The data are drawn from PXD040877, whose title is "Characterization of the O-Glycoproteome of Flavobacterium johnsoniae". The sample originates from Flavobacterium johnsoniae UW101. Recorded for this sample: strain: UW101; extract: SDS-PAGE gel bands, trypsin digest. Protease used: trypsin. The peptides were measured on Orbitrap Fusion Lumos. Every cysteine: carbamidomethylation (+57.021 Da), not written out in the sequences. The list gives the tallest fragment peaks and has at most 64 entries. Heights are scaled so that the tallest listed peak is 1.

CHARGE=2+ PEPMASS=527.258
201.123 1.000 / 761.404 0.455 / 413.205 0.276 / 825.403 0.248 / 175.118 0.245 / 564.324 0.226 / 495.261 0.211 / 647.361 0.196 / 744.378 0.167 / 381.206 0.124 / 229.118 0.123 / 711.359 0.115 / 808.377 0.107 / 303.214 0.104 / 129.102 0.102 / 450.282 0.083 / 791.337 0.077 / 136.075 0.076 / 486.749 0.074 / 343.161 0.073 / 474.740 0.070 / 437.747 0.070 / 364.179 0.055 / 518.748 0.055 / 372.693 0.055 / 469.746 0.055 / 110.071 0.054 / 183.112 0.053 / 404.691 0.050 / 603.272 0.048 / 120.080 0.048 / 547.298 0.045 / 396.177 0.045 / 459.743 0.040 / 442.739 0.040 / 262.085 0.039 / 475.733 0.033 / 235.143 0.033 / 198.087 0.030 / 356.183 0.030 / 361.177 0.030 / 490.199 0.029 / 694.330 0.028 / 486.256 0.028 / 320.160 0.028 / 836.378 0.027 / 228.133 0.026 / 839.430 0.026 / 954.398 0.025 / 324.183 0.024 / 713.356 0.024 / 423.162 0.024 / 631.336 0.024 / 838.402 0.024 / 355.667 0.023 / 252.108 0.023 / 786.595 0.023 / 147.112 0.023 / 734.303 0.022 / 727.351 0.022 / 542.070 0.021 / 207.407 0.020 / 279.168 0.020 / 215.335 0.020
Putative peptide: DLNM[+15.9949]NFKR, probability 0.99
Chemical formula: C44H72N14O14S; Monoisotopic mass: 1052.5073 Da; Matched intensity: 73%; Cleavages seen: 7 of 7; Protein: TonB-dependent siderophore receptor (Fjoh_4221, A5FC34); Residues: 355-362; Organism: Flavobacterium johnsoniae; Observed mass: 1052.501 Da
Peaks accounted for: 120.080 = immonium F, 175.118 = y1, 201.123 = a2, 228.133 = int. LN, 229.118 = b2, 262.085 = int. NM[+15.9949], 303.214 = y2, 324.183 = y5-CH4SO^2+, 343.161 = b3, 356.183 = y5^2+, 381.206 = y6-CH4SO^2+, 404.691 = y6-NH3^2+, 413.205 = y6^2+, 437.747 = y7-CH4SO^2+, 450.282 = y3, 469.746 = y7^2+, 490.199 = b4, 495.261 = parent-CH4SO^2+, 518.748 = parent-NH3^2+, 547.298 = y4-NH3, 564.324 = y4, 647.361 = y5-CH4SO, 694.330 = y5-NH3, 711.359 = y5, 761.404 = y6-CH4SO, 808.377 = y6-NH3, 825.403 = y6
Probable co-eluting peptide: VYGMPDSER [z=2] - 320.160 = b3, 603.272 = y5, 791.337 = y7, 954.398 = y8